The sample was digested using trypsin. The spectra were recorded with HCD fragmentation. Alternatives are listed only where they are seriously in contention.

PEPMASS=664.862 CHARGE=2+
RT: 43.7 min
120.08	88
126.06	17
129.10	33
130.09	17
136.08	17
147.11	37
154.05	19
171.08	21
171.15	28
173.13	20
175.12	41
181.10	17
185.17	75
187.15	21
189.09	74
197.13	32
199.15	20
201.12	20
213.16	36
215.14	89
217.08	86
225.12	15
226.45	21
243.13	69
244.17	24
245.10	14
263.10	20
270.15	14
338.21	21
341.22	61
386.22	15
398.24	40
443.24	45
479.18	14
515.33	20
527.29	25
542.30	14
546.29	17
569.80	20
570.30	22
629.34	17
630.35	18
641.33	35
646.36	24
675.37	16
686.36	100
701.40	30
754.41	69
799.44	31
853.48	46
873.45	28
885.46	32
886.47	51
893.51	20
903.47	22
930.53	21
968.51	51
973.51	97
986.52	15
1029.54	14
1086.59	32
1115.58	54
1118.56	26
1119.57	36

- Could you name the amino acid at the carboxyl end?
  R = arginine.

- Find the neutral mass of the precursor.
  Computed: 1327.709 Da. Method: (m/z − 1.00728) × 2.

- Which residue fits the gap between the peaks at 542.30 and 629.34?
  Between the peaks lies a gap of 87.04, matching serine (S), for which the residue mass is 87.03.

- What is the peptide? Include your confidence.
  ELISSLGSVGGPGR
Match confidence: 99%
Runners-up: n/a

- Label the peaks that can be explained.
  175.12 y1, 386.22 y4, 443.24 y5, 542.30 y6, 629.34 y7, 686.36 y8, 799.44 y9, 973.51 y11, 1086.59 y12, 243.13 b2, 225.12 b2-H2O, 338.21 b3-H2O, 215.14 a2

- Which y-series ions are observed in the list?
  y1, y4, y5, y6, y7, y8, y9, y11 and y12.

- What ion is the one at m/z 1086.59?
  Assignment for m/z 1086.59: y12, i.e. the last 12 residues (ISSLGSVGGPGR), charge 1+.

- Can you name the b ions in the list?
  b2.